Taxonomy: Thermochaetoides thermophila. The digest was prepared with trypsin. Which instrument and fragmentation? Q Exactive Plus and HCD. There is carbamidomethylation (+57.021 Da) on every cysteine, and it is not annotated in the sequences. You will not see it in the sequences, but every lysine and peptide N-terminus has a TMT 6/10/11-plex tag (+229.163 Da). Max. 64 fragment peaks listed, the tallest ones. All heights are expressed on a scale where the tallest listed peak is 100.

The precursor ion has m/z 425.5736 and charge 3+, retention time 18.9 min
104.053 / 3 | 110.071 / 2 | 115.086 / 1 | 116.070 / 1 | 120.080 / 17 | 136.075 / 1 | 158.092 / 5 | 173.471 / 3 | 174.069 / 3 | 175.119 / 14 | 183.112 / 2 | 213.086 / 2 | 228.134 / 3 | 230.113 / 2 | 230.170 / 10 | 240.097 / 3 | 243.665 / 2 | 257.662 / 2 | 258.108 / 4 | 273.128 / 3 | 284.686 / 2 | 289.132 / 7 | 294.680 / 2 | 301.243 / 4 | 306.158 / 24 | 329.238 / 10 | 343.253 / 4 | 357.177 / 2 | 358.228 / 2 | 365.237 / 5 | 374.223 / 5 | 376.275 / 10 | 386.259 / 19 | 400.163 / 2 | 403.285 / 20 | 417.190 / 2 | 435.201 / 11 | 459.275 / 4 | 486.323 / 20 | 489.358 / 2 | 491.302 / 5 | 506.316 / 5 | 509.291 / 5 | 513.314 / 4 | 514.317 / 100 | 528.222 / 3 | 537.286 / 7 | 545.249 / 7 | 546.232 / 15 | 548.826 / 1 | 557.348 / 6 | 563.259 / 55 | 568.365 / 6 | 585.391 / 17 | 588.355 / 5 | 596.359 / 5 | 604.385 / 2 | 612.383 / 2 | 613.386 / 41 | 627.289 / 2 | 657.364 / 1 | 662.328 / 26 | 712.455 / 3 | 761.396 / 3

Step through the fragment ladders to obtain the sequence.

The precursor appears at m/z 425.5736 with charge 3+; its neutral mass is 1273.699 Da.

y-ion ladder, read starting at the C-terminus, from H2O plus a proton (19.018):
y1 175.119: +156.101 = R
y2 306.158: +131.039 = M
y3 435.201: +129.043 = E
y4 563.259: +128.058 = Q
y5 662.328: +99.069 = V
y6 761.396: +99.068 = V
The last y ion falls 513.31 short of MH+, which corresponds to maybe F + H, or Q + R, after taking off the terminal +229.16; order not shown

b fragments, read from the N-terminus, starting with one proton (1.007):
b1 329.238: +328.231 = V with the terminal +229.16
b2 386.259: +57.021 = G
b3 514.317: +128.058 = Q
b4 613.386: +99.069 = V
b5 712.455: +99.069 = V

We match the spectrum to VGQVVQEMR, calculated mass 1273.702 Da.

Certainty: 99%
Peak labels: y1 = 175.119 | y2 = 306.158 | y3 = 435.201 | y4 = 563.259 | y5 = 662.328 | y6 = 761.396 | b1 = 329.238 | b2 = 386.259 | b3 = 514.317 | b4 = 613.386 | b5 = 712.455 | y1-17 = 158.092 | y2-17 = 289.132 | y3-18 = 417.190 | y4-18 = 545.249 | y4-17 = 546.232 | y4-18^2 = 273.128 | b4-17 = 596.359 | a1 = 301.243 | a3 = 486.323 | a4 = 585.391 | internal QV = 228.134 | internal QE-28 = 230.113 | internal QE-18 = 240.097 | internal QE = 258.108 | internal VQE = 357.177 | immonium M = 104.053 | whole tag = 230.170